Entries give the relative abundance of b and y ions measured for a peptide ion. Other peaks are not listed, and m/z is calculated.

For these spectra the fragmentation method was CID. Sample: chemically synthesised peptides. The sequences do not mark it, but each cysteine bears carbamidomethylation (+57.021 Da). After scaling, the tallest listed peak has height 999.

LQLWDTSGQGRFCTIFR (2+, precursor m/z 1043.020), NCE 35
322.19 13 y2
355.23 12 b3
435.27 18 y3
528.77 11 y8 2+
536.32 20 y4
541.31 8 b4
592.80 2 y9 2+
621.31 12 y10 2+
656.34 15 b5
664.83 43 y11 2+
695.35 9 b12 2+
696.35 42 y5
715.35 999 y12 2+
757.39 9 b6
772.87 53 y13 2+
775.36 7 b13 2+
843.42 100 y6
844.42 46 b7
865.91 34 y14 2+
882.43 17 b15 2+
901.44 14 b8
922.45 18 y15 2+
986.48 28 y16 2+
999.52 78 y7
1029.50 38 b9
1056.54 13 y8
1086.52 9 b10
1184.60 9 y9
1241.62 6 y10
1242.62 34 b11
1328.65 12 y11
1389.69 16 b12
1429.70 12 y12
1544.73 6 y13
1549.72 10 b13
1650.77 14 b14
1730.81 2 y14
1763.85 15 b15
1910.92 54 b16

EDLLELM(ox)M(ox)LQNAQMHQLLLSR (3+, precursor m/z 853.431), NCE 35
245.08 20 b2
262.15 16 y2
301.21 13 y5 2+
358.16 58 b3
365.23 31 y6 2+
375.24 49 y3
433.76 43 y7 2+
471.24 69 b4
488.32 82 y4
499.28 92 y8 2+
563.31 86 y9 2+
598.83 86 y10 2+
600.29 121 b5
601.40 69 y5
655.85 199 y11 2+
713.37 83 b6
719.88 226 y12 2+
729.46 137 y6
860.41 25 b7
866.52 16 y7
915.42 76 b15 2+
923.46 628 y15 2+
980.00 829 y16 2+
997.56 75 y8
1035.99 183 b17 2+
1044.52 999 y17 2+
1092.53 93 b18 2+
1101.07 377 y18 2+
1120.53 131 b9
1125.62 123 y9
1157.61 171 y19 2+
1192.59 72 b20 2+
1196.66 50 y10
1248.59 69 b10
1310.70 27 y11
1362.63 12 b11
1433.67 30 b12
1438.76 27 y12
1698.88 3 y14

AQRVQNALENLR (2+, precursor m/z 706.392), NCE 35
200.10 19 b2
288.20 56 y2
349.19 17 b6 2+
356.20 212 b3
358.21 14 y6 2+
384.71 37 b7 2+
402.25 542 y3
415.23 4 y7 2+
441.25 17 b8 2+
455.27 74 b4
479.26 29 y8 2+
505.77 56 b9 2+
528.79 22 y9 2+
531.29 219 y4
562.79 77 b10 2+
583.33 185 b5
606.84 235 y10 2+
619.34 114 b11 2+
644.37 305 y5
670.87 104 y11 2+
697.37 999 b6
715.41 252 y6
768.41 262 b7
829.45 450 y7
881.50 429 b8
957.51 582 y8
1010.54 883 b9
1056.58 721 y9
1124.58 321 b10
1212.68 5 y10
1237.66 294 b11

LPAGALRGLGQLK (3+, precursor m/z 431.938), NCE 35
130.60 44 y2 2+
147.11 77 y1
194.63 8 y3 2+
211.14 999 b2
223.14 14 y4 2+
260.20 59 y2
279.68 12 y5 2+
282.18 201 b3
308.19 17 y6 2+
339.20 59 b4
340.22 114 b7 2+
368.73 61 b8 2+
410.24 163 b5
425.27 9 b9 2+
445.28 84 y4
453.78 35 b10 2+
517.81 350 b11 2+
523.32 42 b6
558.36 25 y5
574.35 78 b12 2+
615.38 119 y6
679.42 14 b7
736.45 22 b8
771.48 8 y7
849.53 9 b9
884.57 6 y8
906.55 4 b10
955.60 15 y9
1012.63 1 y10
1034.61 42 b11
1083.66 1 y11

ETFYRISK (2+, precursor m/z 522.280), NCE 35
147.11 7 y1
231.10 106 b2
234.14 294 y2
252.17 8 y4 2+
333.70 50 y5 2+
347.23 172 y3
378.17 50 b3
405.71 20 b6 2+
407.23 984 y6 2+
449.23 114 b7 2+
457.76 950 y7 2+
503.33 501 y4
541.23 36 b4
666.39 673 y5
697.33 184 b5
810.41 353 b6
813.46 999 y6
897.45 705 b7
914.51 48 y7

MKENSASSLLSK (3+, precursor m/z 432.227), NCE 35
130.57 7 b2 2+
147.11 15 y1
174.12 6 y3 2+
195.10 2 b3 2+
234.14 43 y2
252.12 5 b4 2+
260.14 26 b2
274.18 27 y5 2+
295.63 38 b5 2+
317.69 215 y6 2+
331.15 178 b6 2+
347.23 182 y3
353.21 49 y7 2+
374.67 47 b7 2+
389.19 17 b3
396.73 17 y8 2+
418.18 27 b8 2+
453.75 9 y9 2+
460.31 119 y4
474.73 36 b9 2+
503.23 58 b4
518.27 29 y10 2+
531.27 31 b10 2+
547.34 191 y5
574.78 45 b11 2+
582.32 148 y11 2+
590.26 61 b5
634.38 999 y6
661.30 74 b6
705.41 58 y7
748.33 16 b7
792.45 2 y8
835.36 7 b8
906.49 1 y9
948.45 5 b9
1035.53 1 y10

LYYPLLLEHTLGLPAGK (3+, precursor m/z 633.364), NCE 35
204.13 4 y2
243.16 5 y5 2+
275.17 1 y3
277.15 186 b2
328.21 3 y7 2+
372.22 14 y4
378.73 5 y8 2+
440.22 102 b3
447.26 9 y9 2+
485.31 8 y5
511.79 18 y10 2+
537.27 7 b4
542.33 74 y6
568.33 38 y11 2+
571.82 5 b9 2+
622.34 12 b10 2+
624.87 27 y12 2+
650.35 7 b5
655.41 8 y7
678.88 26 b11 2+
681.41 7 y13 2+
707.39 2 b12 2+
729.94 893 y14 2+
756.46 14 y8
763.44 25 b6
811.47 999 y15 2+
812.46 364 b14 2+
876.49 9 b16 2+
876.52 9 b7
893.00 86 y16 2+
893.52 86 y9
1005.57 2 b8
1022.56 4 y10
1135.65 1 y11
1243.67 2 b10
1248.73 1 y12
1413.78 1 b12
1458.87 1 y14

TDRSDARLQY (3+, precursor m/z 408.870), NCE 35
182.08 122 y1
187.10 2 b3 2+
217.08 11 b2
230.61 3 b4 2+
288.12 33 b5 2+
290.17 2 y4 2+
310.14 15 y2
323.64 11 b6 2+
325.68 5 y5 2+
373.18 15 b3
423.22 4 y3
426.71 1 y7 2+
458.24 70 b8 2+
460.22 40 b4
504.76 21 y8 2+
522.27 999 b9 2+
562.28 38 y9 2+
575.24 26 b5
579.32 6 y4
646.28 1 b6
650.36 6 y5
765.39 1 y6
852.42 1 y7
915.46 1 b8

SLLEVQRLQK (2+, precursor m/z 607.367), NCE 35
201.12 194 b2
275.17 66 y2
314.21 138 b3
386.25 87 y6 2+
388.26 109 y3
413.74 89 b7 2+
443.25 240 b4
450.77 227 y7 2+
470.28 51 b8 2+
507.31 999 y8 2+
534.31 74 b9 2+
542.32 114 b5
544.36 320 y4
563.85 100 y9 2+
670.38 32 b6
672.42 584 y5
771.48 606 y6
826.48 267 b7
900.53 552 y7
939.56 489 b8
1013.61 227 y8
1067.62 622 b9
1126.69 1 y9

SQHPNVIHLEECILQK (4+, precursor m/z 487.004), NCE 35
147.11 71 y1
177.08 7 b3 2+
194.63 35 y3 2+
216.10 35 b2
251.17 44 y4 2+
275.17 87 y2
282.63 30 b5 2+
305.16 16 b8 3+
331.19 52 y5 2+
332.16 45 b6 2+
353.16 248 b3
385.87 150 b10 3+
388.26 771 y3
390.54 60 y9 3+
395.71 94 y6 2+
428.23 32 y10 3+
428.88 154 b11 3+
450.21 154 b4
457.24 155 b8 2+
460.23 69 y7 2+
461.26 127 y11 3+
482.23 32 b12 3+
499.27 54 y12 3+
501.34 242 y4
513.78 81 b9 2+
519.92 34 b13 3+
531.62 999 y13 3+
564.25 99 b5
577.31 325 y14 3+
578.30 154 b10 2+
585.30 85 y9 2+
600.30 156 b15 3+
619.99 129 y15 3+
641.84 125 y10 2+
642.82 458 b11 2+
661.37 165 y5
663.32 43 b6
691.38 43 y11 2+
722.84 902 b12 2+
748.40 44 y12 2+
776.40 38 b7
779.38 237 b13 2+
790.41 60 y6
796.93 44 y13 2+
835.92 27 b14 2+
865.46 2 y14 2+
913.46 12 b8
919.46 18 y7
1026.55 4 b9
1032.54 7 y8
1284.63 2 b11
1444.66 2 b12

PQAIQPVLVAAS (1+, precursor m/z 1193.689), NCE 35
347.19 1 y4
410.24 109 b4
460.28 4 y5
538.30 380 b5
559.34 2 y6
635.35 19 b6
656.40 230 y7
734.42 209 b7
784.46 103 y8
847.50 416 b8
897.54 14 y9
946.57 999 b9
968.58 13 y10
1017.61 653 b10
1088.65 963 b11
1096.64 3 y11